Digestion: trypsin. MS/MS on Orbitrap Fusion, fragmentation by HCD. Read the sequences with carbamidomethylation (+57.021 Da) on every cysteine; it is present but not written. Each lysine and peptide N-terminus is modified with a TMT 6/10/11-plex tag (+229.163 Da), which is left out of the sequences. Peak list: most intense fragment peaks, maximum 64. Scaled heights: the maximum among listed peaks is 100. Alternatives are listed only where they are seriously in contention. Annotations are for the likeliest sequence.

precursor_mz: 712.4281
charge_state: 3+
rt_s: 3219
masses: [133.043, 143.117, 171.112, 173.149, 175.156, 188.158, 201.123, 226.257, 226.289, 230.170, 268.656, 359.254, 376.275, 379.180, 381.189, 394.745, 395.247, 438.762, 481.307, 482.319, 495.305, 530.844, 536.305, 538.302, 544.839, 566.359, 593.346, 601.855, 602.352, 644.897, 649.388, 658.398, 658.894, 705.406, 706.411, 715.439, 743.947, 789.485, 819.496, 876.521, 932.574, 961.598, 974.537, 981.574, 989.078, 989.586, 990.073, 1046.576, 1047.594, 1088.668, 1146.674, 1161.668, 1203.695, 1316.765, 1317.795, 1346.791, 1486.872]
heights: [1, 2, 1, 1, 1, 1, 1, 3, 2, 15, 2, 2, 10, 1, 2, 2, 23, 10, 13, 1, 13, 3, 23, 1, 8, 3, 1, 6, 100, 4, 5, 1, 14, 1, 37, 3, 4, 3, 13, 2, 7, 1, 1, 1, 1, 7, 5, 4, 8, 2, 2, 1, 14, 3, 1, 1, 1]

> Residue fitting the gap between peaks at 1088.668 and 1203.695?
Peak-to-peak difference 115.027; matches aspartate (D), residue mass 115.027.

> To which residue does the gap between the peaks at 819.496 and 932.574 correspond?
Gap: 113.078 | Match: leucine or isoleucine (L/I) | Residue mass: 113.084

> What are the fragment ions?
133.043 = immonium C(cam); 143.117 = int IG-CO; 171.112 = int IG; 201.123 = int SL; 230.170 = whole tag; 268.656 = y2++; 376.275 = y1; 395.247 = b3++; 438.762 = b4++; 495.305 = b5++; 536.305 = y2; 544.839 = b6++; 593.346 = b7-H2O++; 602.352 = b7++; 649.388 = y3; 658.894 = b8++; 706.411 = y4; 715.439 = b9++; 743.947 = b10++; 789.485 = b3; 819.496 = y5; 876.521 = b4; 932.574 = y6; 1088.668 = b6; 1146.674 = y8; 1203.695 = b7; 1346.791 = y10; 1486.872 = b10

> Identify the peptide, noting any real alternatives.
SKDSLVDIIGICK
Confidence: very high

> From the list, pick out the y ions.
y1, y2, y3, y4, y5, y6, y8 and y10.

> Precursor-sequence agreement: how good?
Using the theoretical m/z of 712.4286, one obtains an error of -0.7 ppm.